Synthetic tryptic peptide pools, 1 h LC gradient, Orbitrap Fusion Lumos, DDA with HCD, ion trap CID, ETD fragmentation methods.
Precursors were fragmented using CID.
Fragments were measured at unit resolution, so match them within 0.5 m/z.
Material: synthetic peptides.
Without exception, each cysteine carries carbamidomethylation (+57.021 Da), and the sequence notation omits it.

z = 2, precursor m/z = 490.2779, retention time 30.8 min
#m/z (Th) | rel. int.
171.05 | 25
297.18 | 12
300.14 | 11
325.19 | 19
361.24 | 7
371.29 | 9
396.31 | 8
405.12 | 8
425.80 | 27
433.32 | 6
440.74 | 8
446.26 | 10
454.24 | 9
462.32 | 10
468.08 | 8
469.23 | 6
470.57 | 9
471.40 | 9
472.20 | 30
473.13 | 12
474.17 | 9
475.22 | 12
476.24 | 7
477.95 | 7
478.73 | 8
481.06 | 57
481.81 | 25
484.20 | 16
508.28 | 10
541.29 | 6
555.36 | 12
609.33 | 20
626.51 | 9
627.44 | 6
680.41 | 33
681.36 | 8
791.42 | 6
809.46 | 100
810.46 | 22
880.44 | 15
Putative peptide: VAEATFTLK
Conf.: 99%
Elemental formula: C45H74N10O14; Theoretical neutral mass: 978.5386 Da; Precursor error: +2.7 ppm; Share of listed intensity explained: 63%; Neutral mass: 978.541 Da; Specificity: one end was not made by the enzyme
Peaks accounted for: y7 at 809.46; precursor-H2O²⁺ at 481.06; y6 at 680.41; b5 at 472.20; b2 at 171.05; y7 isotope at 810.46; y5 at 609.33; y8 at 880.44; b5 isotope at 473.13; b3 at 300.14; y4 at 508.28; b4 at 371.29; b5-H2O at 454.24; y7²⁺ at 405.12; y6 isotope at 681.36; y8²⁺ at 440.74; y7-H2O²⁺ at 396.31; y3 at 361.24; y7-H2O at 791.42